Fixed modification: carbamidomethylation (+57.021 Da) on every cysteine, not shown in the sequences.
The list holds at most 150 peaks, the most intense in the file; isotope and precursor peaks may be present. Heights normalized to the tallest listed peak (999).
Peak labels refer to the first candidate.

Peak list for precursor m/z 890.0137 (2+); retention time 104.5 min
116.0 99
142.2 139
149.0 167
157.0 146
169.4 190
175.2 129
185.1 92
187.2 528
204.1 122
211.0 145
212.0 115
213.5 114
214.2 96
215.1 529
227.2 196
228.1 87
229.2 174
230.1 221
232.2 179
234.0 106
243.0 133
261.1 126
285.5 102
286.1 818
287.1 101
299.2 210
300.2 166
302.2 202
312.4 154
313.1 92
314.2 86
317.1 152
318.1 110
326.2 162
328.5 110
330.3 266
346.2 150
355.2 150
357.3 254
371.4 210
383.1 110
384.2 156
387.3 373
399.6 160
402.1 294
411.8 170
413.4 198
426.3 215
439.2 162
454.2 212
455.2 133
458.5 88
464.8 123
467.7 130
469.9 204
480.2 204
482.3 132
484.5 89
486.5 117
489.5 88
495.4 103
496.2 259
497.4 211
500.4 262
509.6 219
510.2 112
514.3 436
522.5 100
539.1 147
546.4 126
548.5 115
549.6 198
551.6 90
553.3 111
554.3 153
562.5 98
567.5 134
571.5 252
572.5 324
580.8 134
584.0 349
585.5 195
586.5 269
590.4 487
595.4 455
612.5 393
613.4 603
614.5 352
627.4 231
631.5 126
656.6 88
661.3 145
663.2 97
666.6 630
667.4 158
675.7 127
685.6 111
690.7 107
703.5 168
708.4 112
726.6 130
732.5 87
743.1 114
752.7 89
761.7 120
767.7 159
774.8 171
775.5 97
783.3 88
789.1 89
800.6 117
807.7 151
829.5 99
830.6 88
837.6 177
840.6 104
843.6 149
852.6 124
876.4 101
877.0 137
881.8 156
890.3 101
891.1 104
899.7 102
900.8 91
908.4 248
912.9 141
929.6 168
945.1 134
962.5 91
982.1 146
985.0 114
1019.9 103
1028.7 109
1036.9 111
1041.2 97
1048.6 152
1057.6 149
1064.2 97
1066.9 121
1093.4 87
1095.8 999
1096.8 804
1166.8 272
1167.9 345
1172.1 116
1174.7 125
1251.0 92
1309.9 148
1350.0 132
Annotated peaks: 175.2 = y(1); 187.2 = a(2); 214.2 = y(2)-H2O; 215.1 = b(2); 232.2 = y(2); 286.1 = b(3); 371.4 = a(4); 384.2 = y(4)-H2O; 402.1 = y(4); 514.3 = b(5); 584.0 = y(11)++; 585.5 = a(6); 595.4 = b(6)-H2O; 612.5 = y(6); 613.4 = b(6); 666.6 = b(7)-H2O; 667.4 = b(7)-H2O 13C; 899.7 = y(8); 1095.8 = y(10); 1096.8 = y(10) 13C; 1166.8 = y(11); 1167.9 = b(11)
Suggested sequence: TLALDVAPVTWPIGLGR [0.99]
Calculated monoisotopic mass: 1778.0091 Da
Error: +2.1 ppm
Bond coverage: 10 of 16
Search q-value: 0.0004
Protein match: Peptide chain release factor 3 (prfC, A0A1S1P0P6)
Observed mass: 1778.013 Da
Residues whose order the peaks leave open: T1-L2, L4-D5, P8-V9, T10-W11, P12-I13, G14-L15

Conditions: The sample derives from Methylorubrum extorquens PA1. Conditions of this sample: strain: PA1; material: bacterial cells. Proteins were digested with trypsin. Which instrument and fragmentation? Orbitrap Fusion and HCD. Expect fragment mass errors of up to 0.5 m/z.